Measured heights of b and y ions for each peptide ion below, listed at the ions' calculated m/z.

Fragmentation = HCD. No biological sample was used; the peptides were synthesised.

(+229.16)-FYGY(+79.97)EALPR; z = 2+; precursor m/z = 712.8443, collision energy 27
m/z:175.119 | RelativeIntensity:9 | ion:y1+
m/z:272.172 | RelativeIntensity:100 | ion:y2+
m/z:377.239 | RelativeIntensity:21 | ion:b1+
m/z:385.256 | RelativeIntensity:9 | ion:y3+
m/z:456.293 | RelativeIntensity:16 | ion:y4+
m/z:540.302 | RelativeIntensity:8 | ion:b2+
m/z:597.323 | RelativeIntensity:2 | ion:b3+
m/z:840.353 | RelativeIntensity:2 | ion:b4+
m/z:885.387 | RelativeIntensity:5 | ion:y7+
m/z:969.396 | RelativeIntensity:9 | ion:b5+
m/z:1040.433 | RelativeIntensity:11 | ion:b6+
m/z:1048.450 | RelativeIntensity:9 | ion:y8+
m/z:1153.517 | RelativeIntensity:33 | ion:b7+

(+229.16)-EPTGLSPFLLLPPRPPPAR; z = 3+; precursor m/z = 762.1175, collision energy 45
m/z:175.119 | RelativeIntensity:100 | ion:y1+
m/z:343.209 | RelativeIntensity:8 | ion:y3+
m/z:359.213 | RelativeIntensity:77 | ion:b1+
m/z:440.262 | RelativeIntensity:10 | ion:y4+
m/z:444.264 | RelativeIntensity:20 | ion:y8++
m/z:456.266 | RelativeIntensity:19 | ion:b2+
m/z:537.314 | RelativeIntensity:63 | ion:y5+
m/z:557.313 | RelativeIntensity:11 | ion:b3+
m/z:614.335 | RelativeIntensity:48 | ion:b4+
m/z:727.419 | RelativeIntensity:43 | ion:b5+
m/z:735.951 | RelativeIntensity:12 | ion:y13++
m/z:814.451 | RelativeIntensity:62 | ion:b6+
m/z:864.520 | RelativeIntensity:7 | ion:y16++
m/z:887.521 | RelativeIntensity:22 | ion:y8+
m/z:963.570 | RelativeIntensity:13 | ion:y18++
m/z:1058.572 | RelativeIntensity:31 | ion:b8+
m/z:1113.689 | RelativeIntensity:7 | ion:y10+

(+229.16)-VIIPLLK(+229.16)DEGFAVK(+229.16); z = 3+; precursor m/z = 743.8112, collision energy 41
m/z:329.239 | RelativeIntensity:99 | ion:b1+
m/z:376.276 | RelativeIntensity:42 | ion:y1+
m/z:442.323 | RelativeIntensity:100 | ion:b2+
m/z:475.344 | RelativeIntensity:14 | ion:y2+
m/z:546.381 | RelativeIntensity:13 | ion:y3+
m/z:555.407 | RelativeIntensity:48 | ion:b3+
m/z:618.446 | RelativeIntensity:3 | ion:b7++
m/z:652.460 | RelativeIntensity:1 | ion:b4+
m/z:675.960 | RelativeIntensity:8 | ion:b8++
m/z:676.403 | RelativeIntensity:4 | ion:y8++
m/z:693.450 | RelativeIntensity:4 | ion:y4+
m/z:732.945 | RelativeIntensity:5 | ion:y9++
m/z:740.481 | RelativeIntensity:3 | ion:b9++
m/z:750.471 | RelativeIntensity:12 | ion:y5+
m/z:765.544 | RelativeIntensity:5 | ion:b5+
m/z:768.992 | RelativeIntensity:3 | ion:b10++
m/z:789.487 | RelativeIntensity:2 | ion:y10++
m/z:838.013 | RelativeIntensity:29 | ion:y11++
m/z:842.526 | RelativeIntensity:3 | ion:b11++
m/z:878.045 | RelativeIntensity:4 | ion:b12++
m/z:879.514 | RelativeIntensity:11 | ion:y6+
m/z:894.555 | RelativeIntensity:6 | ion:y12++
m/z:927.579 | RelativeIntensity:1 | ion:b13++
m/z:951.097 | RelativeIntensity:3 | ion:y13++
m/z:994.541 | RelativeIntensity:8 | ion:y7+
m/z:1351.799 | RelativeIntensity:2 | ion:y8+
m/z:1464.883 | RelativeIntensity:1 | ion:y9+
m/z:1675.019 | RelativeIntensity:3 | ion:y11+

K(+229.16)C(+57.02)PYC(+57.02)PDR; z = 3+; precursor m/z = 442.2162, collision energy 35
m/z:175.119 | RelativeIntensity:100 | ion:y1+
m/z:194.103 | RelativeIntensity:5 | ion:y3++
m/z:259.652 | RelativeIntensity:5 | ion:b2++
m/z:274.118 | RelativeIntensity:5 | ion:y4++
m/z:290.146 | RelativeIntensity:6 | ion:y2+
m/z:387.199 | RelativeIntensity:64 | ion:y3+
m/z:404.176 | RelativeIntensity:7 | ion:y6++
m/z:518.296 | RelativeIntensity:100 | ion:b2+
m/z:547.229 | RelativeIntensity:89 | ion:y4+
m/z:710.293 | RelativeIntensity:56 | ion:y5+
m/z:778.412 | RelativeIntensity:4 | ion:b4+
m/z:807.345 | RelativeIntensity:74 | ion:y6+

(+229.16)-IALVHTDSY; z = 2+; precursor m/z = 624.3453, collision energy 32
m/z:182.081 | RelativeIntensity:5 | ion:y1+
m/z:269.113 | RelativeIntensity:9 | ion:y2+
m/z:343.254 | RelativeIntensity:5 | ion:b1+
m/z:382.255 | RelativeIntensity:27 | ion:b5++
m/z:414.291 | RelativeIntensity:11 | ion:b2+
m/z:432.779 | RelativeIntensity:19 | ion:b6++
m/z:485.188 | RelativeIntensity:2 | ion:y4+
m/z:490.292 | RelativeIntensity:48 | ion:b7++
m/z:527.375 | RelativeIntensity:42 | ion:b3+
m/z:533.808 | RelativeIntensity:22 | ion:b8++
m/z:622.247 | RelativeIntensity:11 | ion:y5+
m/z:626.444 | RelativeIntensity:100 | ion:b4+
m/z:763.503 | RelativeIntensity:13 | ion:b5+

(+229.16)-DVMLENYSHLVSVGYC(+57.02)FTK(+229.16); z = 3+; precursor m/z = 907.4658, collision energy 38
m/z:345.197 | RelativeIntensity:38 | ion:b1+
m/z:376.276 | RelativeIntensity:100 | ion:y1+
m/z:444.266 | RelativeIntensity:29 | ion:b2+
m/z:477.323 | RelativeIntensity:44 | ion:y2+
m/z:575.306 | RelativeIntensity:63 | ion:b3+
m/z:624.392 | RelativeIntensity:37 | ion:y3+
m/z:659.819 | RelativeIntensity:66 | ion:b9++
m/z:688.390 | RelativeIntensity:65 | ion:b4+
m/z:716.361 | RelativeIntensity:29 | ion:b10++
m/z:765.895 | RelativeIntensity:9 | ion:b11++
m/z:784.422 | RelativeIntensity:33 | ion:y4+
m/z:817.433 | RelativeIntensity:67 | ion:b5+
m/z:931.476 | RelativeIntensity:77 | ion:b6+
m/z:947.486 | RelativeIntensity:22 | ion:y5+
m/z:1004.507 | RelativeIntensity:61 | ion:y6+
m/z:1094.539 | RelativeIntensity:46 | ion:b7+
m/z:1103.576 | RelativeIntensity:17 | ion:y7+
m/z:1181.571 | RelativeIntensity:56 | ion:b8+
m/z:1190.608 | RelativeIntensity:38 | ion:y8+
m/z:1289.676 | RelativeIntensity:24 | ion:y9+

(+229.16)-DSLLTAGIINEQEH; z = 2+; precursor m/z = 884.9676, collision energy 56
m/z:156.077 | RelativeIntensity:100 | ion:y1+
m/z:285.119 | RelativeIntensity:3 | ion:y2+
m/z:345.197 | RelativeIntensity:69 | ion:b1+
m/z:432.229 | RelativeIntensity:100 | ion:b2+
m/z:545.313 | RelativeIntensity:76 | ion:b3+
m/z:658.397 | RelativeIntensity:39 | ion:b4+
m/z:759.445 | RelativeIntensity:15 | ion:b5+
m/z:830.482 | RelativeIntensity:8 | ion:b6+
m/z:887.504 | RelativeIntensity:11 | ion:b7+

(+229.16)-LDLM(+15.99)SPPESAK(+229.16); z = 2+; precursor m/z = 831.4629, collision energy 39
m/z:343.254 | RelativeIntensity:23 | ion:b1+
m/z:376.276 | RelativeIntensity:30 | ion:y1+
m/z:380.724 | RelativeIntensity:2 | ion:y5++
m/z:429.250 | RelativeIntensity:5 | ion:y6++
m/z:447.313 | RelativeIntensity:15 | ion:y2+
m/z:458.281 | RelativeIntensity:100 | ion:b2+
m/z:534.345 | RelativeIntensity:22 | ion:y3+
m/z:571.365 | RelativeIntensity:26 | ion:b3+
m/z:663.387 | RelativeIntensity:3 | ion:y4+
m/z:718.401 | RelativeIntensity:4 | ion:b4+
m/z:760.440 | RelativeIntensity:15 | ion:y5+
m/z:805.433 | RelativeIntensity:2 | ion:b5+
m/z:857.493 | RelativeIntensity:33 | ion:y6+
m/z:944.525 | RelativeIntensity:6 | ion:y7+

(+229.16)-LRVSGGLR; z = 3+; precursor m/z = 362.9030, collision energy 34
m/z:173.116 | RelativeIntensity:3 | ion:y3++
m/z:175.119 | RelativeIntensity:82 | ion:y1+
m/z:201.627 | RelativeIntensity:2 | ion:y4++
m/z:245.143 | RelativeIntensity:5 | ion:y5++
m/z:250.181 | RelativeIntensity:42 | ion:b2++
m/z:288.203 | RelativeIntensity:7 | ion:y2+
m/z:299.716 | RelativeIntensity:4 | ion:b3++
m/z:345.224 | RelativeIntensity:21 | ion:y3+
m/z:371.742 | RelativeIntensity:6 | ion:b5++
m/z:372.727 | RelativeIntensity:11 | ion:y7++
m/z:400.253 | RelativeIntensity:95 | ion:b6++
m/z:402.246 | RelativeIntensity:76 | ion:y4+
m/z:456.795 | RelativeIntensity:29 | ion:b7++
m/z:489.278 | RelativeIntensity:100 | ion:y5+
m/z:588.346 | RelativeIntensity:32 | ion:y6+
m/z:799.499 | RelativeIntensity:10 | ion:b6+

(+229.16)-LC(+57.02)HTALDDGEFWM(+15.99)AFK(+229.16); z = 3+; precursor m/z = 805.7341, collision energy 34
m/z:320.676 | RelativeIntensity:5 | ion:b3++
m/z:343.254 | RelativeIntensity:5 | ion:b1+
m/z:371.199 | RelativeIntensity:19 | ion:b4++
m/z:376.276 | RelativeIntensity:46 | ion:y1+
m/z:406.718 | RelativeIntensity:25 | ion:b5++
m/z:463.260 | RelativeIntensity:12 | ion:b6++
m/z:464.252 | RelativeIntensity:7 | ion:y5++
m/z:503.285 | RelativeIntensity:7 | ion:b2+
m/z:520.773 | RelativeIntensity:23 | ion:b7++
m/z:523.344 | RelativeIntensity:57 | ion:y2+
m/z:537.786 | RelativeIntensity:1 | ion:y6++
m/z:578.287 | RelativeIntensity:29 | ion:b8++
m/z:594.381 | RelativeIntensity:82 | ion:y3+
m/z:606.798 | RelativeIntensity:39 | ion:b9++
m/z:640.344 | RelativeIntensity:12 | ion:b3+
m/z:671.319 | RelativeIntensity:100 | ion:b10++
m/z:741.417 | RelativeIntensity:42 | ion:y4+
m/z:744.853 | RelativeIntensity:35 | ion:b11++
m/z:812.429 | RelativeIntensity:12 | ion:b5+
m/z:837.893 | RelativeIntensity:5 | ion:b12++
m/z:911.411 | RelativeIntensity:5 | ion:b13++
m/z:925.513 | RelativeIntensity:8 | ion:b6+
m/z:927.496 | RelativeIntensity:11 | ion:y5+
m/z:1040.540 | RelativeIntensity:6 | ion:b7+
m/z:1074.564 | RelativeIntensity:4 | ion:y6+
m/z:1155.567 | RelativeIntensity:7 | ion:b8+
m/z:1212.588 | RelativeIntensity:2 | ion:b9+
m/z:1341.631 | RelativeIntensity:9 | ion:b10+
m/z:1488.699 | RelativeIntensity:3 | ion:b11+

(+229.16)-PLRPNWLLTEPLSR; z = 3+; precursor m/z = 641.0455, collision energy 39
m/z:175.119 | RelativeIntensity:54 | ion:y1+
m/z:236.648 | RelativeIntensity:4 | ion:y4++
m/z:262.151 | RelativeIntensity:8 | ion:y2+
m/z:298.708 | RelativeIntensity:18 | ion:b3++
m/z:375.235 | RelativeIntensity:2 | ion:y3+
m/z:404.256 | RelativeIntensity:9 | ion:b5++
m/z:440.307 | RelativeIntensity:10 | ion:b2+
m/z:472.288 | RelativeIntensity:100 | ion:y4+
m/z:497.295 | RelativeIntensity:19 | ion:b6++
m/z:553.837 | RelativeIntensity:34 | ion:b7++
m/z:601.330 | RelativeIntensity:13 | ion:y5+
m/z:610.379 | RelativeIntensity:39 | ion:b8++
m/z:660.903 | RelativeIntensity:29 | ion:b9++
m/z:702.378 | RelativeIntensity:41 | ion:y6+
m/z:725.424 | RelativeIntensity:73 | ion:b10++
m/z:741.415 | RelativeIntensity:3 | ion:y12++
m/z:773.951 | RelativeIntensity:13 | ion:b11++
m/z:797.957 | RelativeIntensity:3 | ion:y13++
m/z:807.504 | RelativeIntensity:2 | ion:b5+
m/z:815.462 | RelativeIntensity:41 | ion:y7+
m/z:830.493 | RelativeIntensity:8 | ion:b12++
m/z:874.009 | RelativeIntensity:16 | ion:b13++
m/z:928.546 | RelativeIntensity:13 | ion:y8+
m/z:993.583 | RelativeIntensity:2 | ion:b6+
m/z:1106.667 | RelativeIntensity:2 | ion:b7+
m/z:1114.625 | RelativeIntensity:4 | ion:y9+
m/z:1219.751 | RelativeIntensity:1 | ion:b8+
m/z:1320.799 | RelativeIntensity:1 | ion:b9+
m/z:1325.721 | RelativeIntensity:9 | ion:y11+
m/z:1449.842 | RelativeIntensity:2 | ion:b10+

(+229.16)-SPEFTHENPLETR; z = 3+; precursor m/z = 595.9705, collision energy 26
m/z:175.119 | RelativeIntensity:15 | ion:y1+
m/z:276.167 | RelativeIntensity:69 | ion:y2+
m/z:308.177 | RelativeIntensity:4 | ion:y5++
m/z:317.202 | RelativeIntensity:9 | ion:b1+
m/z:365.198 | RelativeIntensity:2 | ion:y6++
m/z:405.209 | RelativeIntensity:5 | ion:y3+
m/z:464.740 | RelativeIntensity:59 | ion:b6++
m/z:498.249 | RelativeIntensity:53 | ion:y8++
m/z:518.293 | RelativeIntensity:5 | ion:y4+
m/z:529.261 | RelativeIntensity:93 | ion:b7++
m/z:543.298 | RelativeIntensity:34 | ion:b3+
m/z:548.773 | RelativeIntensity:10 | ion:y9++
m/z:586.283 | RelativeIntensity:100 | ion:b8++
m/z:615.346 | RelativeIntensity:87 | ion:y5+
m/z:622.307 | RelativeIntensity:15 | ion:y10++
m/z:634.809 | RelativeIntensity:11 | ion:b9++
m/z:690.366 | RelativeIntensity:32 | ion:b4+
m/z:691.351 | RelativeIntensity:20 | ion:b10++
m/z:729.389 | RelativeIntensity:84 | ion:y6+
m/z:735.355 | RelativeIntensity:10 | ion:y12++
m/z:755.872 | RelativeIntensity:49 | ion:b11++
m/z:791.414 | RelativeIntensity:80 | ion:b5+
m/z:858.432 | RelativeIntensity:71 | ion:y7+
m/z:928.473 | RelativeIntensity:3 | ion:b6+
m/z:995.490 | RelativeIntensity:18 | ion:y8+
m/z:1057.515 | RelativeIntensity:3 | ion:b7+
m/z:1096.538 | RelativeIntensity:4 | ion:y9+
m/z:1171.558 | RelativeIntensity:5 | ion:b8+

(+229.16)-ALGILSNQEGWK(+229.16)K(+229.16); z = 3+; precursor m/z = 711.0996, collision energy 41
m/z:301.207 | RelativeIntensity:83 | ion:b1+
m/z:367.270 | RelativeIntensity:8 | ion:y2++
m/z:376.276 | RelativeIntensity:50 | ion:y1+
m/z:414.291 | RelativeIntensity:42 | ion:b2+
m/z:460.310 | RelativeIntensity:3 | ion:y3++
m/z:471.313 | RelativeIntensity:100 | ion:b3+
m/z:488.821 | RelativeIntensity:34 | ion:y4++
m/z:553.342 | RelativeIntensity:8 | ion:y5++
m/z:584.397 | RelativeIntensity:91 | ion:b4+
m/z:617.371 | RelativeIntensity:7 | ion:y6++
m/z:674.393 | RelativeIntensity:8 | ion:y7++
m/z:697.481 | RelativeIntensity:45 | ion:b5+
m/z:717.909 | RelativeIntensity:13 | ion:y8++
m/z:733.534 | RelativeIntensity:20 | ion:y2+
m/z:774.451 | RelativeIntensity:16 | ion:y9++
m/z:784.513 | RelativeIntensity:22 | ion:b6+
m/z:830.993 | RelativeIntensity:4 | ion:y10++
m/z:859.504 | RelativeIntensity:13 | ion:y11++
m/z:878.512 | RelativeIntensity:5 | ion:b12++
m/z:898.556 | RelativeIntensity:16 | ion:b7+
m/z:916.046 | RelativeIntensity:7 | ion:y12++
m/z:919.613 | RelativeIntensity:7 | ion:y3+
m/z:976.634 | RelativeIntensity:32 | ion:y4+
m/z:1026.615 | RelativeIntensity:9 | ion:b8+
m/z:1105.677 | RelativeIntensity:13 | ion:y5+
m/z:1155.657 | RelativeIntensity:10 | ion:b9+
m/z:1212.679 | RelativeIntensity:7 | ion:b10+
m/z:1233.736 | RelativeIntensity:5 | ion:y6+
m/z:1347.779 | RelativeIntensity:7 | ion:y7+
m/z:1398.758 | RelativeIntensity:3 | ion:b11+
m/z:1434.811 | RelativeIntensity:11 | ion:y8+
m/z:1547.895 | RelativeIntensity:5 | ion:y9+